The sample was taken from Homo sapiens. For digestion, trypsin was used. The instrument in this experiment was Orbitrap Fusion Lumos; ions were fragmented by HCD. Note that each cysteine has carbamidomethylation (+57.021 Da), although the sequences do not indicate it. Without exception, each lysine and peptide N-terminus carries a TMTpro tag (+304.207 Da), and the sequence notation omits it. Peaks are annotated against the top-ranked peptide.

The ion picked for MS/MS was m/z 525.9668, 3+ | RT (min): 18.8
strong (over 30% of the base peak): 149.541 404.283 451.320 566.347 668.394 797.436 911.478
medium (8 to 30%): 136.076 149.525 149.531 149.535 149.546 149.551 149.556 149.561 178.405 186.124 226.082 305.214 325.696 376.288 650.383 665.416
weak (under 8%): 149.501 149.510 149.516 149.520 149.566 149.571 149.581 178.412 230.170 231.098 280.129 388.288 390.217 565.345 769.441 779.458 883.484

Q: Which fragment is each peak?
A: 451.320 y1 +K; 566.347 y2 +D; 665.416 y3 +V; 779.458 y4 +N; 404.283 b1 +V; 668.394 b3 +YT; 797.436 b4 +E; 911.478 b5 +N; 650.383 b3-18; 376.288 a1; 769.441 a4; 883.484 a5; 231.098 int. TE; 136.076 Imm-Y; 305.214 intact tag

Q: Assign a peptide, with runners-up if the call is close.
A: VYTENVDK
ID confidence: 99%

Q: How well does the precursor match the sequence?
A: Expected m/z 525.9673; deviation -1.0 ppm.

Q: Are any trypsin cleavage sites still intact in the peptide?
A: None.

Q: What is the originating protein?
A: Extended synaptotagmin-2 (ESYT2, A0FGR8), residues 254 to 261.

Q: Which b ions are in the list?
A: b1, b3, b4 and b5.